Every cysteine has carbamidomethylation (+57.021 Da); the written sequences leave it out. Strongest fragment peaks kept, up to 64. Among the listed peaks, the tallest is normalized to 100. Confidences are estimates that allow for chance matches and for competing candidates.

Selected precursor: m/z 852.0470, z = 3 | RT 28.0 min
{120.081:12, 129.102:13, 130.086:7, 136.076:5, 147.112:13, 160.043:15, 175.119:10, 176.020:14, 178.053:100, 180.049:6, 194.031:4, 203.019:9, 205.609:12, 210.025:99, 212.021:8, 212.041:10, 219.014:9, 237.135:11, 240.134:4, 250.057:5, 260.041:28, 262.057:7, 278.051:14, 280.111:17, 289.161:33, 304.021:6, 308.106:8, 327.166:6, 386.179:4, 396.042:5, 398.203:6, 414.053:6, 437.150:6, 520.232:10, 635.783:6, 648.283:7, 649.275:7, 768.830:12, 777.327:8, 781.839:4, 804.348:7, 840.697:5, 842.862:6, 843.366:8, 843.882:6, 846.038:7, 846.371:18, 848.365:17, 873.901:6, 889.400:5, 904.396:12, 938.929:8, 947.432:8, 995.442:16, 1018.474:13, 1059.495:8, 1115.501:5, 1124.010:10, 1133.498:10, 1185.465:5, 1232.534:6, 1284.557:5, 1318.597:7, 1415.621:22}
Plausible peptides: unidentified

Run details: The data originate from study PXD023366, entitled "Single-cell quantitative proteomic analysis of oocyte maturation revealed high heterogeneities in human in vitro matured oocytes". Species sampled: Homo sapiens. Conditions of this sample: material: oocyte (single cell); time: metaphase II; treatment: in vitro maturation. For digestion, trypsin was used. Which instrument and fragmentation? Q Exactive HF and HCD.